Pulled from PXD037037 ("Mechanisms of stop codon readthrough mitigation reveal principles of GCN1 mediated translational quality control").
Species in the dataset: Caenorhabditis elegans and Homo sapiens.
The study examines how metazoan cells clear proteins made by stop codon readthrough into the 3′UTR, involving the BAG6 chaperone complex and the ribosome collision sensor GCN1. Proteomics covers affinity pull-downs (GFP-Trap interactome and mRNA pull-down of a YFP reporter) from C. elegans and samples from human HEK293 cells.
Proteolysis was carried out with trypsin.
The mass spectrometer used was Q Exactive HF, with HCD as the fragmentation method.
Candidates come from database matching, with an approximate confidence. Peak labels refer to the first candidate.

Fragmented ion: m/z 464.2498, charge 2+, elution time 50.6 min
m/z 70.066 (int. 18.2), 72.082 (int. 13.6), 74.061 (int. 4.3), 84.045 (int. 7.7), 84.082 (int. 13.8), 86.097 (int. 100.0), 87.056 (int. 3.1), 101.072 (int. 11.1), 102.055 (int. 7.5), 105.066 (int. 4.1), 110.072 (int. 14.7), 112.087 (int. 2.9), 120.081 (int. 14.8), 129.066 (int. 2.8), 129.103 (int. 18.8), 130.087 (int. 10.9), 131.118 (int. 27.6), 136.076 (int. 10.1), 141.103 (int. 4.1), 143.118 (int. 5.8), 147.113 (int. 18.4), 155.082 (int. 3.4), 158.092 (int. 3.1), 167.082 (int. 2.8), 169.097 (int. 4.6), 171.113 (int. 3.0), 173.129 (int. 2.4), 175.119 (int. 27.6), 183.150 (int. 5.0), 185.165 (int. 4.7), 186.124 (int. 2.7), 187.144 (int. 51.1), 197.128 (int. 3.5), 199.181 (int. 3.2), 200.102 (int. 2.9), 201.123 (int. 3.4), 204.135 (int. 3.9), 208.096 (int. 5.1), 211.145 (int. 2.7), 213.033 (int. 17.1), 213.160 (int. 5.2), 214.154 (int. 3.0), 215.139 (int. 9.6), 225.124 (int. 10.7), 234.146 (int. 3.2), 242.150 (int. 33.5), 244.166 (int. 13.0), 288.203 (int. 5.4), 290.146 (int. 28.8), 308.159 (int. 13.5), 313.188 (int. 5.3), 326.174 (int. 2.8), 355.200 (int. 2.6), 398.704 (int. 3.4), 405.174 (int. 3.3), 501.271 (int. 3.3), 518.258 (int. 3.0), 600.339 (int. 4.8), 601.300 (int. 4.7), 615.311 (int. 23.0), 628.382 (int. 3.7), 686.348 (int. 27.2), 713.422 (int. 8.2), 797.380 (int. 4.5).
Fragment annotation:
imm P 70.066
imm Q-NH3 84.045
imm L/I 86.097
imm Q 101.072
imm R-NH3 112.087
int. AP-CO 141.103
y1-NH3 158.092
int. AP 169.097
y1 175.119
int. PL-CO 183.150
int. QA 200.102
int. PL 211.145
a2 214.154
b2-NH3 225.124
b2 242.150
y2 290.146
y5(2+) 308.159
b3 313.188
int. PLD 326.174
y7-H2O(2+) 398.704
y3 405.174
y4 518.258
y5 615.311
y6 686.348
y7-NH3 797.380
Likeliest peptide: LQAPLDDR [confident, 99%]
Formula: C39H66N12O14 | Calculated mass: 926.4821 Da | Mass error: +3.1 ppm | Share of listed intensity explained: 51% | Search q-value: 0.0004 | Protein's organism: Caenorhabditis elegans | Stretches of unproven order: L1-Q2